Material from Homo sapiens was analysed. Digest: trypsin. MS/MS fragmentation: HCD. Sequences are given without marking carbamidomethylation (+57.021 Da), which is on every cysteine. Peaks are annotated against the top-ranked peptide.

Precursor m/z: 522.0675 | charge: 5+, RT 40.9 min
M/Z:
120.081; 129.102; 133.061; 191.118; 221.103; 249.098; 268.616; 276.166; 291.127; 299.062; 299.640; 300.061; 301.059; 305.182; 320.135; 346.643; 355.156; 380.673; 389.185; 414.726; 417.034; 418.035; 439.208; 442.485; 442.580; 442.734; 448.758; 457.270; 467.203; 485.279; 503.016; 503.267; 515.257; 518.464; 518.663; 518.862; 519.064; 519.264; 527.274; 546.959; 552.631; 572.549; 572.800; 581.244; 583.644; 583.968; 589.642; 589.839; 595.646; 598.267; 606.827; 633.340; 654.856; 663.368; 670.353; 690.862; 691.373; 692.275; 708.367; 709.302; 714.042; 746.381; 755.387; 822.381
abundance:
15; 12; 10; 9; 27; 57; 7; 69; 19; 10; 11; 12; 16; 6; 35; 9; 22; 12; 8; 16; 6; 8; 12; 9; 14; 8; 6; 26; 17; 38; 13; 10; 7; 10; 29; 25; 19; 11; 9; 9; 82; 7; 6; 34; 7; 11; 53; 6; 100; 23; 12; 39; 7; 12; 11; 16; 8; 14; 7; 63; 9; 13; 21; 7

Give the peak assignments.
120.081	F immonium
221.103	a2
249.098	b2
276.166	y2
291.127	b5²⁺
305.182	y7³⁺
320.135	b3
346.643	b6-NH3²⁺
355.156	b6²⁺
439.208	a4
442.580	y11³⁺
448.758	y7-NH3²⁺
457.270	y7²⁺
467.203	b4
485.279	y12³⁺
518.464	precursor-H2O⁵⁺
518.663	precursor-NH3⁵⁺
518.862	precursor-NH3⁵⁺ M+1
519.064	precursor-NH3⁵⁺ M+2
519.264	precursor-NH3⁵⁺ M+3
552.631	y14³⁺
581.244	b5
595.646	y15³⁺
606.827	y10²⁺
633.340	y16³⁺
654.856	y11-NH3²⁺
663.368	y11²⁺
692.275	b6-NH3
709.302	b6
714.042	y18³⁺
822.381	b7

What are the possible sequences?
(pyro)-QHAFNQLESDKLSPDRPIRDTR (99%)